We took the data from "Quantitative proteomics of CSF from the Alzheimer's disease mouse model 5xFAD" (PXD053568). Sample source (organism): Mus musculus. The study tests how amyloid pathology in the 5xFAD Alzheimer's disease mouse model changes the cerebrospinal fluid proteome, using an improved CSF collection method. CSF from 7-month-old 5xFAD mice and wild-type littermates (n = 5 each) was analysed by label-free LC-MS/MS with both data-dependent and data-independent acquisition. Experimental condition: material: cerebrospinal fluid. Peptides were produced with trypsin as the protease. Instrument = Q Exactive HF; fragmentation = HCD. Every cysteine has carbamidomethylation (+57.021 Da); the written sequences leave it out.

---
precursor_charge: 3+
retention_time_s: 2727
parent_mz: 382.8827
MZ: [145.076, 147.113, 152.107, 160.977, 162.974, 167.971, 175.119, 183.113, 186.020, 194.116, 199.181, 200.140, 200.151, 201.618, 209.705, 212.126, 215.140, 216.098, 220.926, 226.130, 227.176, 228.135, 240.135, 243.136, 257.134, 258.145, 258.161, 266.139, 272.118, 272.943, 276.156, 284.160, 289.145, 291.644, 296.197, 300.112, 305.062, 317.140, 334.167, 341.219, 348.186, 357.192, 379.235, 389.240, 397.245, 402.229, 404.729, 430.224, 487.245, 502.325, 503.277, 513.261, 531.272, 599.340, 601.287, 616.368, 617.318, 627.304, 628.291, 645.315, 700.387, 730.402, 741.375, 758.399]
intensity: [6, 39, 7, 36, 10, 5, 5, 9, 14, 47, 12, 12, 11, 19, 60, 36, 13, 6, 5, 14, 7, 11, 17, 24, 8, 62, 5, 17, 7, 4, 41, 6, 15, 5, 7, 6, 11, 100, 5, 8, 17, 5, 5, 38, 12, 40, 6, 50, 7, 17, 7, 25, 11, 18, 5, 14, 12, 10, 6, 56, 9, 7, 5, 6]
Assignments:
- 147.11: y1
- 199.18: int LI-CO
- 200.14: int NL-CO
- 215.14: int LT
- 216.10: int TN
- 227.18: int LI
- 228.14: int NL
- 243.14: int IE
- 257.13: b4-H2O 2+
- 258.15: y2-H2O
- 266.14: b4 2+
- 276.16: y2
- 289.15: a2
- 300.11: b2-NH3
- 317.14: b2
- 341.22: int NLI
- 389.24: y3
- 402.23: a3
- 430.22: b3
- 502.33: y4
- 503.28: a4
- 513.26: b4-H2O
- 531.27: b4
- 599.34: y5-NH3
- 616.37: y5
- 617.32: a5
- 627.30: b5-H2O
- 628.29: b5-NH3
- 645.32: b5
- 700.39: y6-NH3
- 730.40: a6
- 741.38: b6-NH3
- 758.40: b6
Matches:
1. RCLTNLIEK	confident, 99%
Mods: only the fixed ones | Monoisotopic mass: 1145.6227 Da | Error: +3.1 ppm | Intensity explained: 63% | Bond coverage: 7 of 8 | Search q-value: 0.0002 | Residues whose order the peaks leave open: R1-C2